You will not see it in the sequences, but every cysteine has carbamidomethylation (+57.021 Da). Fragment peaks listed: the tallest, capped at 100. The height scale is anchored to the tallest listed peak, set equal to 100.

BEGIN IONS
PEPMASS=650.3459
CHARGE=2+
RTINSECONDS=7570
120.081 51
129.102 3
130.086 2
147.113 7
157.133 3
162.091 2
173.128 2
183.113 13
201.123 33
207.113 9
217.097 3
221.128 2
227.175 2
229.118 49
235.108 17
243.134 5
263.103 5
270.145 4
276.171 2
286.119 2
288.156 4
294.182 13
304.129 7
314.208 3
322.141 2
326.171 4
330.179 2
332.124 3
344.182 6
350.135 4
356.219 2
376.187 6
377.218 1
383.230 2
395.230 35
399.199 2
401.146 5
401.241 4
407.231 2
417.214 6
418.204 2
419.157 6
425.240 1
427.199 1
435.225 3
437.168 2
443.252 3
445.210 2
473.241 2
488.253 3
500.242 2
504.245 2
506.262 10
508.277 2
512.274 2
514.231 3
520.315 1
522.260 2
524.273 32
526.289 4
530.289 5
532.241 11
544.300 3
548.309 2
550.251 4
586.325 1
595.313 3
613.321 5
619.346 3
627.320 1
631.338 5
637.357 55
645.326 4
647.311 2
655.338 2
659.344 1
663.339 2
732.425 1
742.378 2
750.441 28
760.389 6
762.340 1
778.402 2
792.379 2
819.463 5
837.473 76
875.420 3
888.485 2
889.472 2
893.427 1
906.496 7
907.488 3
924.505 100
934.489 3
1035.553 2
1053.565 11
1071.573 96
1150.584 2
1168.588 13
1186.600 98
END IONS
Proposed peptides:
* IDFSSILETFK [99%]
PTMs: none
Calculated monoisotopic mass: 1298.6758 Da
Precursor mass error: +1.1 ppm
Cleavages seen: 10 of 10
Source protein: Bacterial non-heme ferritin (ftnA, Q99SZ3)
Observed mass: 1298.677 Da
Fragment annotation: 924.505 -> y8, 1186.600 -> y10, 1071.573 -> y9, 837.473 -> y7, 637.357 -> y5, 120.081 -> imm. F, 229.118 -> b2, 395.230 -> y3, 201.123 -> a2, 524.273 -> y4, 750.441 -> y6, 235.108 -> FS internal, 294.182 -> y2, 1168.588 -> y10-H2O, 532.241 -> b5-H2O, 1053.565 -> y9-H2O, 506.262 -> y4-H2O, 207.113 -> FS-CO internal, 304.129 -> FSS-H2O internal, 147.113 -> y1, 906.496 -> y8-H2O, 344.182 -> LET internal, 376.187 -> b3, 243.134 -> LE internal, 263.103 -> DF internal, 819.463 -> y7-H2O, 288.156 -> SSI internal, 270.145 -> SSI-H2O internal, 550.251 -> b5, 401.241 -> SSIL internal, 326.171 -> LET-H2O internal, 645.326 -> b6-H2O, 350.135 -> DFS internal, 332.124 -> DFS-H2O internal, 619.346 -> y5-H2O, 435.225 -> FSSI internal, 129.102 -> y1-H2O, 314.208 -> SIL internal, 443.252 -> SILE internal, 217.097 -> FS-H2O internal, 663.339 -> b6, 322.141 -> FSS internal, 437.168 -> DFSS internal, 276.171 -> y2-H2O, 445.210 -> b4-H2O, 227.175 -> IL internal, 130.086 -> y1-NH3, 522.260 -> a5, 356.219 -> ILE internal, 377.218 -> y3-H2O, 732.425 -> y6-H2O

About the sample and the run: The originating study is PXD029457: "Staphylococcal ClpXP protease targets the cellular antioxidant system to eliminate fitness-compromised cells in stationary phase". The sample comes from Staphylococcus aureus. Digest: trypsin. Spectrometer: Orbitrap Fusion Lumos.